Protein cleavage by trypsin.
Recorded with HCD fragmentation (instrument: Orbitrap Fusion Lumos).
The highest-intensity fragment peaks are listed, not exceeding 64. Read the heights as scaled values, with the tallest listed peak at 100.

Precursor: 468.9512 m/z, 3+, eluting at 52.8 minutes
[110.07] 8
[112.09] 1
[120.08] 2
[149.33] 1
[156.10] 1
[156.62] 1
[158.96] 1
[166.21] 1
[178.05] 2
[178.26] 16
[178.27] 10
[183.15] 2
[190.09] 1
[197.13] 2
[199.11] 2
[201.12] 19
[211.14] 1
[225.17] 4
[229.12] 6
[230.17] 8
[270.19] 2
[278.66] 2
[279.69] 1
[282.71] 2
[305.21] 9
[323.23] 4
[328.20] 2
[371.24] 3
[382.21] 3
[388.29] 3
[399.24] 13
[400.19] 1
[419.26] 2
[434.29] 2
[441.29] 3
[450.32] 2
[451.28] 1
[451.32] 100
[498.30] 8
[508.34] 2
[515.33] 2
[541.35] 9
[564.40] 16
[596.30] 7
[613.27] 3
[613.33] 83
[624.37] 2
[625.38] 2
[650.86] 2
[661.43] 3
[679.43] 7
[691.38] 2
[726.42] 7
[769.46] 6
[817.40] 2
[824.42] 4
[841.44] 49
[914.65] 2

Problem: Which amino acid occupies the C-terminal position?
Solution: K = lysine.

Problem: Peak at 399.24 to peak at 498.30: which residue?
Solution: A residue mass of 99.07, that of valine (V), matches the observed gap of 99.06.

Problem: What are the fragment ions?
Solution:
mz,ion
112.09,imm R-NH3
201.12,int. EV-CO
229.12,int. EV
270.19,b2
282.71,y2 2+
305.21,tag ion
371.24,a3
382.21,b3-NH3
399.24,b3
434.29,y1-NH3
451.32,y1
498.30,b4
564.40,y2
596.30,b5-NH3
613.33,b5
661.43,y3-H2O
679.43,y3
726.42,b6
824.42,b7-NH3
841.44,b7

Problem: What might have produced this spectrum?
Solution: RLEVDIDIK(+304.21) (99%)

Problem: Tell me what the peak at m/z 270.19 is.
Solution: m/z 270.19 is due to b2, that is, the first 2 residues (RL), charge 1+.

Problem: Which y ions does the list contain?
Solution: y1, y2 and y3.

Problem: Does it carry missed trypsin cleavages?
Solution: The enzyme failed to cut after R1, giving a count of 1.